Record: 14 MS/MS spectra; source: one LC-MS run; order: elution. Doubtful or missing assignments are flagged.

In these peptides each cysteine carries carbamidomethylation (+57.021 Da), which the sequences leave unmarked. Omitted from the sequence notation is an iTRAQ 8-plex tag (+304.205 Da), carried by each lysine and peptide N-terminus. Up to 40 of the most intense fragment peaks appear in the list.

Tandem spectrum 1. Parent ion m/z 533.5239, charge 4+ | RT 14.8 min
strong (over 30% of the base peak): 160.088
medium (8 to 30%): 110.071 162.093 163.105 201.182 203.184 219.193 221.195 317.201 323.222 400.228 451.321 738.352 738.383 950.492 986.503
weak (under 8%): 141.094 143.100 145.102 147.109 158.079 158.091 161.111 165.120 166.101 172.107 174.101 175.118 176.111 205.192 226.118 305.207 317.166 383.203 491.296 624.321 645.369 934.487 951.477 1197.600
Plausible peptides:
1. WATHGEPNPVNSHPQR - 90%
Formula: C86[13C]7H139N30[15N]O27
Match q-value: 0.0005
Order not shown by the fragments: A2-E6, P7-N8, P9-V10, S12-H13, P14-Q15
Fragment annotation: 175.118 [y1], 400.228 [y3], 624.321 [y5], 738.352 [y6], 934.487 [y8], 491.296 [b1], 986.503 [b6], 1197.600 [b8], 158.091 [y1-NH3], 383.203 [y3-NH3], 645.369 [b3-H2O], 110.071 [imm H]

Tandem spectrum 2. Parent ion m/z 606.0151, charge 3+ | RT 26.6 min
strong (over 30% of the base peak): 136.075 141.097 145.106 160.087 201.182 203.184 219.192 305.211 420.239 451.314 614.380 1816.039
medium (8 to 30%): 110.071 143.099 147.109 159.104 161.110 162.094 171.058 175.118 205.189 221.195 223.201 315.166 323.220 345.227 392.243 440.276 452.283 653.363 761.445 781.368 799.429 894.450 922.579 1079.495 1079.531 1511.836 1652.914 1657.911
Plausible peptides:
1. KGQLCFEGLR - 90%
Formula: C66[13C]14H134N22[15N]2O21S
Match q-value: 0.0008
Order not shown by the fragments: G2-Q3, C5-E7, G8-L9
Fragment annotation: 175.118 [y1], 345.227 [y3], 781.368 [y6], 894.450 [y7], 1079.531 [y9], 922.579 [b3], 1511.836 [b8-NH3], 1816.039 [parent], 305.211 [whole tag]

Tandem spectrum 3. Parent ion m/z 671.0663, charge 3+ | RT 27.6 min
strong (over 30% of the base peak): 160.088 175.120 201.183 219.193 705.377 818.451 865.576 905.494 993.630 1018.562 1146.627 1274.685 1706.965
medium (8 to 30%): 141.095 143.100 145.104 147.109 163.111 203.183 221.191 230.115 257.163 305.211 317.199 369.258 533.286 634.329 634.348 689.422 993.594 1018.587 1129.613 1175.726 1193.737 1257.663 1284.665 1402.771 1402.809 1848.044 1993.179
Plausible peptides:
1. KQQISLATQMVR - 99%
Formula: C73[13C]14H155N25[15N]2O24S
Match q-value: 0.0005
Order not shown by the fragments: Q9-V11
Fragment annotation: 175.120 [y1], 533.286 [y4], 634.329 [y5], 705.377 [y6], 818.451 [y7], 905.494 [y8], 1018.562 [y9], 1146.627 [y10], 1274.685 [y11], 369.258 [b1^2], 865.576 [b2], 993.630 [b3], 1193.737 [b5], 257.163 [y2-NH3], 1129.613 [y10-NH3], 1257.663 [y11-NH3], 1175.726 [b5-H2O], 230.115 [int(TQ)], 305.211 [whole tag]

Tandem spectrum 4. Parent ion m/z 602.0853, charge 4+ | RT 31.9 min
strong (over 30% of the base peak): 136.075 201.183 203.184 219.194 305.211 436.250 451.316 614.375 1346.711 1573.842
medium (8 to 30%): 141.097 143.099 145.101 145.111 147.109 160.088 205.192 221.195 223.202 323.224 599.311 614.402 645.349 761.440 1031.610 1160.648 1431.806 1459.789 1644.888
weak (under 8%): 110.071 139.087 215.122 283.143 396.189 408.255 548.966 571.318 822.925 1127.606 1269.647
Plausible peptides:
1. MYKEEGLNAFYK - 99%
Formula: C90[13C]21H173N24[15N]3O29S
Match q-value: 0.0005
Order not shown by the fragments: none
Fragment annotation: 451.316 [y1], 614.375 [y2], 761.440 [y3], 436.250 [b1], 599.311 [b2], 1031.610 [b3], 1160.648 [b4], 645.349 [b5^2], 1346.711 [b6], 1459.789 [b7], 1573.842 [b8], 1644.888 [b9], 408.255 [a1], 571.318 [a2], 1431.806 [a7], 136.075 [imm Y], 305.211 [whole tag]

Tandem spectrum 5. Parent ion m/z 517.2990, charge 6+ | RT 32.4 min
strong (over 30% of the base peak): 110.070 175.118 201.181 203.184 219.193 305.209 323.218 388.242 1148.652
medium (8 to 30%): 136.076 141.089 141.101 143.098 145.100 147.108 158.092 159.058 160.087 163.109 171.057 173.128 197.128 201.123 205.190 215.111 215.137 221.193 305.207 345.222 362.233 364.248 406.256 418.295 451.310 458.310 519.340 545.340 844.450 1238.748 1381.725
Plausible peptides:
1. TLTGKEIEIDIEPTDKVER - 90%
Formula: C115[13C]21H232N33[15N]3O44
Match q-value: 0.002
Order not shown by the fragments: T3-E6, I7-E12, P13-E18
Fragment annotation: 175.118 [y1], 1148.652 [y7], 406.256 [b1], 519.340 [b2], 1238.748 [b6], 158.092 [y1-NH3], 305.209 [whole tag]

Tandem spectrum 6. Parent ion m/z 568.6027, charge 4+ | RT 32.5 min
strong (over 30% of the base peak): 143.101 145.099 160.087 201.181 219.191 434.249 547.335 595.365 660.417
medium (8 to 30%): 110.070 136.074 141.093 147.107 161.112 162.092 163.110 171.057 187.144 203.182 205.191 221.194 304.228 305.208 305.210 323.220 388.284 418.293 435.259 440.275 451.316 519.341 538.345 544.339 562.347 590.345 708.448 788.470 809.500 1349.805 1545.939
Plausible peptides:
1. ELIQKELTIGSK - 99%
Formula: C81[13C]21H179N24[15N]3O29
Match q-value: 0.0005
Order not shown by the fragments: K5-E6
Fragment annotation: 451.316 [y1], 538.345 [y2], 595.365 [y3], 708.448 [y4], 809.500 [y5], 434.249 [b1], 547.335 [b2], 660.417 [b3], 788.470 [b4], 1349.805 [b6], 1545.939 [b8-H2O], 519.341 [a2], 305.210 [whole tag]

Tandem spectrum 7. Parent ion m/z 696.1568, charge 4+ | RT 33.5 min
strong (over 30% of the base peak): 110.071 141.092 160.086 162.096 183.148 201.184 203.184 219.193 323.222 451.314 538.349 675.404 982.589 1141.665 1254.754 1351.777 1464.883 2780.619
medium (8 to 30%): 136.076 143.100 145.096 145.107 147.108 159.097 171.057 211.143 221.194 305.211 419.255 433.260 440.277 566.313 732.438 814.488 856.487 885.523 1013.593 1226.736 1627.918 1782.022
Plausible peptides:
1. QLVRPDQLPIYTAPPLHSK - 99%
Formula: C114[13C]14H209N33[15N]2O33
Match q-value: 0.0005
Order not shown by the fragments: L2-D6, T12-A13, P15-L16
Fragment annotation: 451.314 [y1], 538.349 [y2], 675.404 [y3], 885.523 [y5], 982.589 [y6], 433.260 [b1], 1013.593 [b6], 1141.665 [b7], 1254.754 [b8], 1351.777 [b9], 1464.883 [b10], 1627.918 [b11], 814.488 [b11^2], 856.487 [b12-NH3^2], 1782.022 [b13-H2O], 1226.736 [a8], 183.148 [int(LP-CO)], 211.143 [int(LP)], 110.071 [imm H], 136.076 [imm Y], 305.211 [whole tag]

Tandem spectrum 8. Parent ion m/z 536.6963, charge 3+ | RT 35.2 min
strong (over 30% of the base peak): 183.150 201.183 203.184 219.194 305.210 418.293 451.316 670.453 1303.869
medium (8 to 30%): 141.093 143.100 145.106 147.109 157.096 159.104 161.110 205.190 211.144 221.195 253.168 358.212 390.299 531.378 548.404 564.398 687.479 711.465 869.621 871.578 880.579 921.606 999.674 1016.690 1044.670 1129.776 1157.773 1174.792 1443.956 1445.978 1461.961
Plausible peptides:
1. IIRPIFLK - 50%
2. LLRPLFIK - 50%
Fragment annotation (first sequence): 451.316 [y1], 564.398 [y2], 711.465 [y3], 921.606 [y5], 418.293 [b1], 531.378 [b2], 687.479 [b3], 1044.670 [b6], 1157.773 [b7], 670.453 [b3-NH3], 880.579 [b5-NH3], 390.299 [a1], 1016.690 [a6], 1129.776 [a7], 358.212 [int(PIF)], 305.210 [whole tag]

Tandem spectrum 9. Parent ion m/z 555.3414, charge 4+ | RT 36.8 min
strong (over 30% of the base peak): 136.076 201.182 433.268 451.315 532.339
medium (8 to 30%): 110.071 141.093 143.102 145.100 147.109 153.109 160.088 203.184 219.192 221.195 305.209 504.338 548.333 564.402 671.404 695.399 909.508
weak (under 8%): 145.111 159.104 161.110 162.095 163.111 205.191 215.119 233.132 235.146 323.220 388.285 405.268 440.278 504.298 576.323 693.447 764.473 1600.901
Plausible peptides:
1. QVYVDKLAELK - 99%
Formula: C81[13C]21H172N23[15N]3O27
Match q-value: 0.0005
Order not shown by the fragments: V4-D5
Fragment annotation: 451.315 [y1], 564.402 [y2], 693.447 [y3], 764.473 [y4], 433.268 [b1], 532.339 [b2], 695.399 [b3], 909.508 [b5], 671.404 [b6^2], 405.268 [a1], 504.338 [a2], 548.333 [int(DK)], 136.076 [imm Y]

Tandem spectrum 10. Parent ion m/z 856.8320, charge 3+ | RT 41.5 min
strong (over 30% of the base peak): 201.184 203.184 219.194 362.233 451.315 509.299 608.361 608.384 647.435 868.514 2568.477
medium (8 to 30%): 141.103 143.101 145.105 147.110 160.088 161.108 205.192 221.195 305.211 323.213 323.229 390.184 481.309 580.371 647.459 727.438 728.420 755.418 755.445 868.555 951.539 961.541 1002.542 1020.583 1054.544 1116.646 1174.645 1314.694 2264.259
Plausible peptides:
1. GFVFITFKEEDPVK - 99%
Formula: C101[13C]21H190N25[15N]3O31
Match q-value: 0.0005
Order not shown by the fragments: T6-F7, K8-D11, P12-V13
Fragment annotation: 451.315 [y1], 647.435 [y3], 362.233 [b1], 509.299 [b2], 608.361 [b3], 755.445 [b4], 868.514 [b5], 1116.646 [b7], 961.541 [b11^2], 1002.542 [y6-H2O], 951.539 [b6-H2O], 481.309 [a2], 580.371 [a3], 727.438 [a4], 2568.477 [parent], 305.211 [whole tag]

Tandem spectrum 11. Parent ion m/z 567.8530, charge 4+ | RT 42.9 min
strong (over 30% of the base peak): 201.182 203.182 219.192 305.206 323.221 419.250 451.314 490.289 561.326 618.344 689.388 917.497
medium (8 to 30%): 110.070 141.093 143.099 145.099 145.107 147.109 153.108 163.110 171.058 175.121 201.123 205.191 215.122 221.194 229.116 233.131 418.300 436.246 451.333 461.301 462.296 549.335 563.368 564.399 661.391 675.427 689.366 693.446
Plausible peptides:
1. NAAGALDLLKELK - 99%
Formula: C81[13C]21H178N25[15N]3O28
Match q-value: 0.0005
Order not shown by the fragments: L6-D7
Fragment annotation: 451.314 [y1], 564.399 [y2], 693.446 [y3], 563.368 [y4^2], 419.250 [b1], 490.289 [b2], 561.326 [b3], 618.344 [b4], 689.388 [b5], 917.497 [b7], 675.427 [y3-H2O], 462.296 [a2], 661.391 [a5], 201.123 [int(LD-CO)], 229.116 [int(LD)]

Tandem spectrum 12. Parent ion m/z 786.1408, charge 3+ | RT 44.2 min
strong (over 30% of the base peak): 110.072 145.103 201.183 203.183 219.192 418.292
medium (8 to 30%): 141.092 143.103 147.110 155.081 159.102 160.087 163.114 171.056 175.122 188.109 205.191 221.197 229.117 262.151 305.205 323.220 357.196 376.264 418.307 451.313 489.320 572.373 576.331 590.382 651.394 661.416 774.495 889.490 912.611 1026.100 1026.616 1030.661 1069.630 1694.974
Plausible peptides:
1. LATALQKLEEAEK - 99%
Formula: C84[13C]21H182N25[15N]3O31
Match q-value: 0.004
Order not shown by the fragments: Q6-E10, A11-E12
Fragment annotation: 451.313 [y1], 651.394 [y3], 418.292 [b1], 489.320 [b2], 590.382 [b3], 661.416 [b4], 774.495 [b5], 572.373 [b3-H2O]

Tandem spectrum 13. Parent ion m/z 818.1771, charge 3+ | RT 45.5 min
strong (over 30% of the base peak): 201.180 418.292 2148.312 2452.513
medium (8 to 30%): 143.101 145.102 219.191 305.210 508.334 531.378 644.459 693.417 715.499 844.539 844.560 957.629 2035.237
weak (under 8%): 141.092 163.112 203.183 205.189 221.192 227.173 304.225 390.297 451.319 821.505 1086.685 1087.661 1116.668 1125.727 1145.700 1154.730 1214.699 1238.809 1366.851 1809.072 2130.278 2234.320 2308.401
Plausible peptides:
1. ILLAELEQLKGQGK - 99%
Formula: C90[13C]21H194N27[15N]3O30
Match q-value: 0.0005
Order not shown by the fragments: G11-Q12
Fragment annotation: 451.319 [y1], 508.334 [y2], 693.417 [y4], 1125.727 [y5], 1238.809 [y6], 1366.851 [y7], 1809.072 [y11], 2035.237 [y13], 418.292 [b1], 531.378 [b2], 644.459 [b3], 715.499 [b4], 844.539 [b5], 957.629 [b6], 1086.685 [b7], 390.297 [a1], 2452.513 [parent], 227.173 [int(LL)], 305.210 [whole tag]

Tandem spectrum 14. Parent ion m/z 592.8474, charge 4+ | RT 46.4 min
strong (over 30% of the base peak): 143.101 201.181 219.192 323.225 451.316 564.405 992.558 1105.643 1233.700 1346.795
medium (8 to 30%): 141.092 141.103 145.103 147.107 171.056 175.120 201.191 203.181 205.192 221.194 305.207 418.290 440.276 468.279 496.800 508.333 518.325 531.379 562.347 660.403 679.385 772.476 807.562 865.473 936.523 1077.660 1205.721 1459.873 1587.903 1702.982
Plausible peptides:
1. HRPIGIGVQGLADAFILMR - 80%
2. anything else - 20%
Fragment annotation: 175.120 [y1], 865.473 [y7], 518.325 [b7^2], 660.403 [b10^2]

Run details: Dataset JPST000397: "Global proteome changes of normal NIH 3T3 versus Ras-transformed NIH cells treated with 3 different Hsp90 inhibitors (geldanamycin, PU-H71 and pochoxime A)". The sample originates from Mus musculus. Sample details: material: cultured fibroblast cells; time: 24 h treatment; medium: DMEM with 10% fetal bovine serum; mixed in run: normal NIH-3T3 and Ras-transformed NIH-3T3 cells treated with vehicle (DMSO), geldanamycin, PU-H71 or pochoxime A. Cleaved with trypsin. Recorded on TripleTOF 5600.